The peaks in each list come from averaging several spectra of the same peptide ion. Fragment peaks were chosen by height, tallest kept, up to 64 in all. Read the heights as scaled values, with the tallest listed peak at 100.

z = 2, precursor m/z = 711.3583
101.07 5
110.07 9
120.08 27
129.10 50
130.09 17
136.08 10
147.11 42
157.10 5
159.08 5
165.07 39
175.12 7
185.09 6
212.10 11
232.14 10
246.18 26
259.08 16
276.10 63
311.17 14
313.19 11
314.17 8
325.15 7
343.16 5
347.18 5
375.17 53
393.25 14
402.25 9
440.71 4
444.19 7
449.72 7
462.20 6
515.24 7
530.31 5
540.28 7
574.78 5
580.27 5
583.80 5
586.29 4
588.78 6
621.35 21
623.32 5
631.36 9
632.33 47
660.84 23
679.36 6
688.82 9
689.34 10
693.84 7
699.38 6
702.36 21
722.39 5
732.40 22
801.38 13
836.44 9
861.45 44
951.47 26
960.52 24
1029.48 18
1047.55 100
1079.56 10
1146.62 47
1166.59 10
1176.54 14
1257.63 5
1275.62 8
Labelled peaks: y1 = 147.11; y2 = 246.18; y3 = 393.25; y5 = 621.35; y6 = 722.39; y7 = 836.44; y8 = 951.47; y9 = 1079.56; y9 2+ = 540.28; y10 = 1166.59; y10 2+ = 583.80; y11 2+ = 632.33; y12 2+ = 660.84; b2 = 159.08; b4 = 343.16; b6 = 586.29; b8 = 801.38; b9 2+ = 449.72; b10 = 1029.48; b10 2+ = 515.24; b11 = 1176.54; b11 2+ = 588.78; y1-H2O = 129.10; y1-NH3 = 130.09; y11-H2O 2+ = 623.32; b4-H2O = 325.15; b9-H2O 2+ = 440.71; precursor-H2O 2+ = 702.36; internal-PS-CO = 157.10; internal-PS = 185.09; internal-PSK = 313.19; internal-NTPM = 444.19; imm(F) = 120.08
Proposed peptides: {"TGPSKDNTPMFVK": "firm"}
Mods: none; Monoisotopic mass: 1420.7021 Da; Share of listed intensity explained: 46%; Bond coverage: 12 of 12

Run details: Origin (species): Escherichia coli. Fragmentation | HCD.